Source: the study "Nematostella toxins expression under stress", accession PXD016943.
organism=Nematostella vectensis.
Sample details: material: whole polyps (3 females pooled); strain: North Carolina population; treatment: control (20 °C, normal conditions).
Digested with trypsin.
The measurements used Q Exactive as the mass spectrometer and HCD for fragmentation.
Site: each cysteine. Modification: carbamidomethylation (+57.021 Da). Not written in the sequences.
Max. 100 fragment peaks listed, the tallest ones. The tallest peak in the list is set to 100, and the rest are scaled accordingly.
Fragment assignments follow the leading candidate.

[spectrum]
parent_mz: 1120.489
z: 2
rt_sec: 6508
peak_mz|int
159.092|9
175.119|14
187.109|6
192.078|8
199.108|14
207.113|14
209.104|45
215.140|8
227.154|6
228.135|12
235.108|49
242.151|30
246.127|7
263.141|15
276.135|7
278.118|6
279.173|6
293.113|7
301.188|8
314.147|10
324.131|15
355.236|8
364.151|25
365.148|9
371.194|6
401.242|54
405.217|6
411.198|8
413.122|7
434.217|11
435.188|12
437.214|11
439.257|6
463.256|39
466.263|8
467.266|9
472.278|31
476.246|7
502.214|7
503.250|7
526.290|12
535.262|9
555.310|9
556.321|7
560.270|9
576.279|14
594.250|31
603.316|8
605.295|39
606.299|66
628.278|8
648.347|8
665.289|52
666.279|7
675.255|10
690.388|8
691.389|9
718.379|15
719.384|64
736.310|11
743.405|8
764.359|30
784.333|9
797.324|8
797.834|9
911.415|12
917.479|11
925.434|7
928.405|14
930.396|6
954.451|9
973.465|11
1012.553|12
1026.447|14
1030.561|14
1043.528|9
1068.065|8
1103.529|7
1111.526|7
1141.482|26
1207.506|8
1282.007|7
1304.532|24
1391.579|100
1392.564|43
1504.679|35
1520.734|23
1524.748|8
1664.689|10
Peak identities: y1 at 175.119 | y3 at 434.217 | y4 at 594.250 | y5 at 665.289 | y6 at 764.359 | y7 at 911.415 | y8 at 1026.447 | y9 at 1141.482 | y10 at 1304.532 | y11 at 1391.579 | y12 at 1504.679 | y13 at 1664.689 | b2 at 235.108 | b5 at 576.279 | b6 at 736.310 | a2 at 207.113
Possible peptides:
- YAINNCISYDDFVACCVR (99%)
Modifications: only the fixed ones
Theoretical neutral mass: 2238.9496 Da
Backbone bonds with an ion: 13 of 17
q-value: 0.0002
From protein: EF-hand domain-containing protein (NEMVEDRAFT_v1g81972, A7RI54)
Taxon: Nematostella vectensis
Observed mass: 2238.963 Da
Order taken from the database: Y1-A2, I3-N5, C16-V17